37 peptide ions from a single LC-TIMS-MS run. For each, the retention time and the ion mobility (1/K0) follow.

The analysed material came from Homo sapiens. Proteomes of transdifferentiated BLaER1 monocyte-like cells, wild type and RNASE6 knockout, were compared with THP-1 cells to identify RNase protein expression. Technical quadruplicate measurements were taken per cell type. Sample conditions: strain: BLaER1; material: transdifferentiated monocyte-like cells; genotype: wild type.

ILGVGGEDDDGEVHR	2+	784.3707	29.8	1.026
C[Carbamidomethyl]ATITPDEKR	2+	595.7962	7.3	0.935
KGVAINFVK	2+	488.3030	26.8	0.825
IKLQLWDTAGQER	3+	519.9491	53.6	0.770
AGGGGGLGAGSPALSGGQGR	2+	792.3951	24.6	0.999
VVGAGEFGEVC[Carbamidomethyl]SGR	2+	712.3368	38.8	0.961
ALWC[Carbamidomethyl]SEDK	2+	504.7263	23.1	0.813
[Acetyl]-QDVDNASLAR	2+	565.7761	19.3	0.888
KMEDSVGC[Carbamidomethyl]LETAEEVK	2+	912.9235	39.0	1.102
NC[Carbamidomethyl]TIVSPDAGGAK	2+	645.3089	17.4	0.910
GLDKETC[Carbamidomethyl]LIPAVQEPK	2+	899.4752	52.3	1.104
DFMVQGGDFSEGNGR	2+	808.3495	53.0	1.038
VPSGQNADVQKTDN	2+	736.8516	7.8	0.969
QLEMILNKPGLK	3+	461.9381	47.1	0.782
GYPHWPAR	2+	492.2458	22.4	0.831
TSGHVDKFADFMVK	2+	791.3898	40.9	1.062
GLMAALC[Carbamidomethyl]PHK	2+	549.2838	34.4	0.891
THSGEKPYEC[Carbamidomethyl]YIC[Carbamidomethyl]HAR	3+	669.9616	17.4	0.904
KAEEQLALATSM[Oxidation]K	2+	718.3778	17.8	0.999
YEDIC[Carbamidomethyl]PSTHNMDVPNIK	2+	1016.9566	49.4	1.143
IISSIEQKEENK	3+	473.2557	12.1	0.776
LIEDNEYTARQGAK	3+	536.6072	35.3	0.796
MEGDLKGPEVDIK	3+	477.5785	36.3	0.825
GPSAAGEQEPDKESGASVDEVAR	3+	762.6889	21.9	0.893
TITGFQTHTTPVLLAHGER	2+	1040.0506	45.1	1.223
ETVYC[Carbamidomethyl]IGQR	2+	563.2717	24.9	0.850
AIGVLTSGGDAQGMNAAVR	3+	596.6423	51.1	0.891
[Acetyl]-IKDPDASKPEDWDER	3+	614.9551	31.7	0.835
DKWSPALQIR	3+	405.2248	43.8	0.721
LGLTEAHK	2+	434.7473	9.0	0.789
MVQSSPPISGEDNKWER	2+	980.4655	33.6	1.165
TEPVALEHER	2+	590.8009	11.7	0.929
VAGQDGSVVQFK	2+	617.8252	30.2	0.927
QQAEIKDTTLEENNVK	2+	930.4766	21.6	1.129
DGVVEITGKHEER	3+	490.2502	12.4	0.778
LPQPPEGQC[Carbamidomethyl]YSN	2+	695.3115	36.5	0.930
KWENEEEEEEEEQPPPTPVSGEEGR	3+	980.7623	37.3	0.923